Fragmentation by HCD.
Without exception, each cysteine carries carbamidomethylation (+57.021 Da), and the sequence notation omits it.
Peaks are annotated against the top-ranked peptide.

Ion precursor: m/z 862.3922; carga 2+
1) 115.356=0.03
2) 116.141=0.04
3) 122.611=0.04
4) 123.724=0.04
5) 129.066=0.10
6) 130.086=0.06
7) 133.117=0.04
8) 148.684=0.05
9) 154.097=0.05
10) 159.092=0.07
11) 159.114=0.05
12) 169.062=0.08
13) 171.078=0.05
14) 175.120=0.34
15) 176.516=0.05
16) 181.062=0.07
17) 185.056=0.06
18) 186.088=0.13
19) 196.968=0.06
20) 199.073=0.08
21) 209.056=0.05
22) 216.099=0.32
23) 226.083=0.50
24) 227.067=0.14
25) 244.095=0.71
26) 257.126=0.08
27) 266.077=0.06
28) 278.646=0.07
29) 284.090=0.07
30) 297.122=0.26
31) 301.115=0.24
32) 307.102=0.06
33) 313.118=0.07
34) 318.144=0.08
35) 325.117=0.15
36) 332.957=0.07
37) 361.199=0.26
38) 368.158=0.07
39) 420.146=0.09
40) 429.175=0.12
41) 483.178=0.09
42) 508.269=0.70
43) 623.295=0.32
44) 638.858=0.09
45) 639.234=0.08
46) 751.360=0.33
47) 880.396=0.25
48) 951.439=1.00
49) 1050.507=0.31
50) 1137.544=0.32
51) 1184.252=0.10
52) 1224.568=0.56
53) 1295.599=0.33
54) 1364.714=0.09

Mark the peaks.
{"y7": 951.44, "b2": 244.10, "y3": 508.27, "y10": 1224.57, "b2-H2O": 226.08, "y1": 175.12, "y5": 751.36, "y11": 1295.60, "y9": 1137.54, "y4": 623.30, "a2": 216.10, "y8": 1050.51, "y2": 361.20, "y6": 880.40, "b3": 301.12, "b2-NH3": 227.07, "int GQ": 186.09, "b4": 429.18, "b5-NH3": 483.18, "int GQA": 257.13, "imm W": 159.09, "b3-NH3": 284.09}

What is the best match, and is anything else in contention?
NEGQASSVAEQDFWR
Confidence: secure, 99%

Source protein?
TRAF-type zinc finger domain-containing protein 1 (TRAFD1, O14545), residues 250 to 264.